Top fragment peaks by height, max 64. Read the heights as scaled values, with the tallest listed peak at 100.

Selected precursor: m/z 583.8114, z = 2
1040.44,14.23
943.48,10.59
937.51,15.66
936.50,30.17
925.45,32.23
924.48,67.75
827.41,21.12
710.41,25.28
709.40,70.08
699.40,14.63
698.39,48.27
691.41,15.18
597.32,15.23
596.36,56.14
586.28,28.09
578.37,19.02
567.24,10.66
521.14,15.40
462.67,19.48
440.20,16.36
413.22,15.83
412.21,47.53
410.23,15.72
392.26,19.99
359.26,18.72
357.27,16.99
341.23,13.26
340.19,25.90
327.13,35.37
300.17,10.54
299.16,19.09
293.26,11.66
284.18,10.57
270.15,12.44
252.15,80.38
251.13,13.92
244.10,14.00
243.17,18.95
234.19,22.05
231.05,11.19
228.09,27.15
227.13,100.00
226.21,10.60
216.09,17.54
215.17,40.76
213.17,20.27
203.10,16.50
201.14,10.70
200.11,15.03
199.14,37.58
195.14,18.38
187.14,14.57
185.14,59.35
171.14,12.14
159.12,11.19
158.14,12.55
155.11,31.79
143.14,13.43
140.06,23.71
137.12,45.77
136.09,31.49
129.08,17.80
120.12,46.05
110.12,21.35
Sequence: ETGGILGEGTPK(+8)
Match confidence: near certain, 99%
Lower-ranked matches: none
Molecular formula: C43[13C]6H83N11[15N]2O19
Calculated mass: 1165.6070 Da
Precursor error: +1.1 ppm
Cleavages seen: 7 of 11
Organism: Homo sapiens
Neutral mass: 1165.608 Da
Residues whose order the peaks leave open: E1-T2, G7-E8, G9-T10
Ions assigned: [(137.12, "y1-H2O"), (155.11, "y1"), (203.10, "a2"), (213.17, "b2-H2O"), (231.05, "b2"), (234.19, "y2-H2O"), (252.15, "y2"), (270.15, "b3-H2O"), (327.13, "b4-H2O"), (392.26, "y4-H2O"), (410.23, "y4"), (412.21, "y8(2+)"), (440.20, "b5-H2O"), (596.36, "y6"), (597.32, "y6 M+1"), (691.41, "y7-H2O"), (709.40, "y7"), (710.41, "y7 M+1"), (936.50, "y10"), (937.51, "y10 M+1")]

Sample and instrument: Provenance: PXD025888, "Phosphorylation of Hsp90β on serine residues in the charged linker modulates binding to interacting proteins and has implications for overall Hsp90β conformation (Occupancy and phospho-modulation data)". Biological source: Homo sapiens. MS used: Orbitrap Fusion. MS2 resolution: low (0.5 m/z tolerance).